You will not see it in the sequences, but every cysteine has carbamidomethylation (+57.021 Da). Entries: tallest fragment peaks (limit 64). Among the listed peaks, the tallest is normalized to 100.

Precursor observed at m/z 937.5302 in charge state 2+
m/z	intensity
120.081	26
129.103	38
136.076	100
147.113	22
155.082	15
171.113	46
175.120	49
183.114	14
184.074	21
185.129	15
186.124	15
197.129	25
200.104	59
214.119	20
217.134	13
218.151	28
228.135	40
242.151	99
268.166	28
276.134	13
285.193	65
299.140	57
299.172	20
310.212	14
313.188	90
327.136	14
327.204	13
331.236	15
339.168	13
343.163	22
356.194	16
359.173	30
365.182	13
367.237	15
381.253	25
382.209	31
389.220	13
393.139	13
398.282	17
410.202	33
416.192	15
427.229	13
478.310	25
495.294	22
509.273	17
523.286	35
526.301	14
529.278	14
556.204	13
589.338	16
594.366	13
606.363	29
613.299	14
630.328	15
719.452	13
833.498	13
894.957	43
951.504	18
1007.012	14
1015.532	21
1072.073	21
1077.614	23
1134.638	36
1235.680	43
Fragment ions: imm. F 120.081, y1-H2O 129.103, y1 147.113, b2 171.113, internal GAA 200.104, y2 218.151, b3 242.151, a4 285.193, internal ALN 299.172, b4 313.188, internal LNV 327.204, y3 331.236, internal NIQ 356.194, internal PFN 359.173, internal IQF 389.220, internal GPFN 416.192, y4 478.310, b6-NH3 523.286, y5-NH3 589.338, y5 606.363, y6 719.452, y7 833.498, y9 1077.614, y10 1134.638, y11 1235.680
Likeliest peptide: IGAALNVTGPFNIQFIAK
Conf.: near certain, 99%
Molecular formula: C88H140N22O23
Theoretical neutral mass: 1873.0462 Da
Bonds covered: 13 of 17
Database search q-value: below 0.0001
From protein: Multifunctional protein pyr-3 (pyr-3, Q7S8A6)
Species: Neurospora crassa
Measured neutral mass: 1873.046 Da

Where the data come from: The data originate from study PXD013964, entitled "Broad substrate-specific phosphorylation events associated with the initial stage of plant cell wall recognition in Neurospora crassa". Derived from Neurospora crassa. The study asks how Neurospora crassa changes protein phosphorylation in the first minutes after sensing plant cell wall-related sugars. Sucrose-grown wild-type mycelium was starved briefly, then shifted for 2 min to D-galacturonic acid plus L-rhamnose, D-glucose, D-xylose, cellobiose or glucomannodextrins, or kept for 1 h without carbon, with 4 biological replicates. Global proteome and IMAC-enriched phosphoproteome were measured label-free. Conditions of this sample: strain: FGSC 2489; genotype: wild type; medium: Vogel's salts, pre-grown on 2% sucrose; treatment: D-xylose; dose: 2 mM; time: 2 minute. Proteolytic enzyme: trypsin. Instrument used: Q Exactive.